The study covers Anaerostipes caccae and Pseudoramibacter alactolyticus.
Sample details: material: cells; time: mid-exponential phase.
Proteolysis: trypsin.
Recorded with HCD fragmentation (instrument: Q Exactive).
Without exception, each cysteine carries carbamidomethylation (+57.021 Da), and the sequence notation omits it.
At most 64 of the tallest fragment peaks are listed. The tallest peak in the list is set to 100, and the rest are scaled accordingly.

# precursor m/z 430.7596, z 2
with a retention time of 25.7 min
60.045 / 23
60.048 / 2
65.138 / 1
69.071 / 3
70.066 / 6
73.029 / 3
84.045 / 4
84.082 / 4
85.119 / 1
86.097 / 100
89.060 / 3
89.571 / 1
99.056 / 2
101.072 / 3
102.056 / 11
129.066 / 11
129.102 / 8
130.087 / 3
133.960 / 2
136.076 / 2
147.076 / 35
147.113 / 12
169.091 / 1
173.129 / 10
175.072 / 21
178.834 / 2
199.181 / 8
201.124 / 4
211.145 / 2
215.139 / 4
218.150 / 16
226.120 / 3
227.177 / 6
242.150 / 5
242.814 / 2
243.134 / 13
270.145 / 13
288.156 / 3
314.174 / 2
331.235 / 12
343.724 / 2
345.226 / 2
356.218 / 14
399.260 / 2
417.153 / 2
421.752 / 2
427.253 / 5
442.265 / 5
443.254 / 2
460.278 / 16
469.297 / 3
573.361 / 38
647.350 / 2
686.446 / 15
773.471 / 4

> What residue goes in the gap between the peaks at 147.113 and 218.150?
Peak-to-peak difference 71.037; matches alanine (A), residue mass 71.037.

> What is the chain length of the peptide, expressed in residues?
8 residues long.

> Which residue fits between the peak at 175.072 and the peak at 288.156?
The gap is 113.084, which matches leucine or isoleucine (L/I), residue mass 113.084.

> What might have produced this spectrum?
{"SSIIELAK": "almost certain"}

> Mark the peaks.
60.045 = a1+, 84.045 = immonium E-H2O, 84.082 = immonium K-NH3, 86.097 = immonium L/I, 102.056 = immonium E, 129.102 = y1-H2O+, 130.087 = y1-NH3+, 147.076 = a2+, 147.113 = y1+, 175.072 = b2+, 199.181 = internal II-CO, 201.124 = y2-NH3+, 215.139 = internal IE-CO, 218.150 = y2+, 227.177 = internal II, 243.134 = internal IE, 270.145 = b3-H2O+, 288.156 = b3+, 314.174 = internal ELA, 331.235 = y3+, 343.724 = y6++, 356.218 = internal IIE, 421.752 = prec-H2O++, 427.253 = internal IELA, 442.265 = y4-H2O+, 443.254 = y4-NH3+, 460.278 = y4+, 573.361 = y5+, 686.446 = y6+, 773.471 = y7+